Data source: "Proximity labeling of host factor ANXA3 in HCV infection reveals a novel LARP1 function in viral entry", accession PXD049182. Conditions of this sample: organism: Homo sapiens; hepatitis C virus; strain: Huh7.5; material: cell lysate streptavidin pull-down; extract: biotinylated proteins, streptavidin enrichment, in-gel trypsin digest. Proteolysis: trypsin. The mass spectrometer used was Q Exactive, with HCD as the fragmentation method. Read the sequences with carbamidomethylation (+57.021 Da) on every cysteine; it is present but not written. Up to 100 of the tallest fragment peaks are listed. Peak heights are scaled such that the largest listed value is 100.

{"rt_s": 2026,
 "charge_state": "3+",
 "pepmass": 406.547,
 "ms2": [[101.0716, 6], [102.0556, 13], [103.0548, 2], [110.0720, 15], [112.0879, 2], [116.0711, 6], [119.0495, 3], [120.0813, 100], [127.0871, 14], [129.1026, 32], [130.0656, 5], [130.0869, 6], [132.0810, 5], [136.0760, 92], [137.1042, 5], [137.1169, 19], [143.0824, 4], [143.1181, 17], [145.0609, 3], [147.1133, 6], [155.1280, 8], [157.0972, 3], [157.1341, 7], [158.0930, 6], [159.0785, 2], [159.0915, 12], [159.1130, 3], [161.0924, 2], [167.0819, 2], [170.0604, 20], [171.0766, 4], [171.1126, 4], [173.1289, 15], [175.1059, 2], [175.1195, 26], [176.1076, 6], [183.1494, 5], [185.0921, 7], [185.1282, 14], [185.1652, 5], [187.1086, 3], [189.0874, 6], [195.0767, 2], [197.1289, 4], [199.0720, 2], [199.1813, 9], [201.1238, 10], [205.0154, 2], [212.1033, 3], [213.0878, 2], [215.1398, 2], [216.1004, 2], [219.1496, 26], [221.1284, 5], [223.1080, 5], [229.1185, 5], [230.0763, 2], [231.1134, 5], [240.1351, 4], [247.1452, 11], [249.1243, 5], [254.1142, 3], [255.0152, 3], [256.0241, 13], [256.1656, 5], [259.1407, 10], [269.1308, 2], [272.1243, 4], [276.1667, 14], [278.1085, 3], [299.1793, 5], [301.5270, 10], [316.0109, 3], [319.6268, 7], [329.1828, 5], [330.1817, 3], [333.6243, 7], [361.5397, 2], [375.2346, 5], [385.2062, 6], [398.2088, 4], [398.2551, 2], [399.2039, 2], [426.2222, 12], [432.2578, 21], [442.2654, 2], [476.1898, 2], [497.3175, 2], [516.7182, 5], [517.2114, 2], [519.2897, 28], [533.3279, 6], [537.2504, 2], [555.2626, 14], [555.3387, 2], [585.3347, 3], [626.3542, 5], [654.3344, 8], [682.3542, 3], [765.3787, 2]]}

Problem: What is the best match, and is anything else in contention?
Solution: FVSTTYSGVTR - 0.90

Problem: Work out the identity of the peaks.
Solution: 175.1195 -> y1 +R, 276.1667 -> y2 +T, 375.2346 -> y3 +V, 432.2578 -> y4 +G, 519.2897 -> y5 +S, 682.3542 -> y6 +Y, 247.1452 -> b2 +FV, 158.0930 -> y1-NH3, 259.1407 -> y2-NH3, 219.1496 -> a2, 129.1026 -> internal GV-CO, 145.0609 -> internal SG, 157.0972 -> internal GV, 159.1130 -> internal VS-CO, 161.0924 -> internal ST-CO, 171.0766 -> internal ST-H2O, 173.1289 -> internal VT-CO, 187.1086 -> internal VS, 189.0874 -> internal ST, 201.1238 -> internal VT, 112.0879 -> immonium R-NH3, 120.0813 -> immonium F, 136.0760 -> immonium Y

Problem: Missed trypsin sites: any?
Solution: Missed cleavages: none.